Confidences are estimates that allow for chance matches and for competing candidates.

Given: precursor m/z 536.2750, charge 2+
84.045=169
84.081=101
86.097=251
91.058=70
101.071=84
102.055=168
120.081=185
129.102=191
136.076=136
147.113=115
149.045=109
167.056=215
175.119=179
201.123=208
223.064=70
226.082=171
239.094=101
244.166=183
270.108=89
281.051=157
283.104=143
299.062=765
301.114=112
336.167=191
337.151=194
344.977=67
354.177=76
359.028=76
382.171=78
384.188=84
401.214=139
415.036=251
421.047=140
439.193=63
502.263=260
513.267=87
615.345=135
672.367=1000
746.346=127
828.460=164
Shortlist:
#1 ENGVGITPER (prob. 99%)
Theoretical neutral mass: 1070.5356 Da
Precursor mass error: -0.2 ppm
Intensity explained: 44%
From protein: Microtubule-associated protein (Map4, A0A0G2JFH2)
Position in protein: 854-863
Measured neutral mass: 1070.535 Da
Assignments:
84.045	imm(E-H2O)
86.097	imm(L/I)
102.055	a1
175.119	y1
226.082	b2-H2O
283.104	b3-H2O
301.114	b3
382.171	b4-H2O
384.188	y3-NH3
401.214	y3
439.193	b5-H2O
502.263	y4
615.345	y5
672.367	y6
828.460	y8

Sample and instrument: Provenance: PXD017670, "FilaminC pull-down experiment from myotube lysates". Species in the dataset: Homo sapiens and Mus musculus. Conditions of this sample: strain: C2 myotubes; material: myotube lysate pull-down eluate (gel band). The digesting enzyme was trypsin. Instrument | Q Exactive. Fragment peaks have been charge-reduced to 1+ wherever their charge could be determined.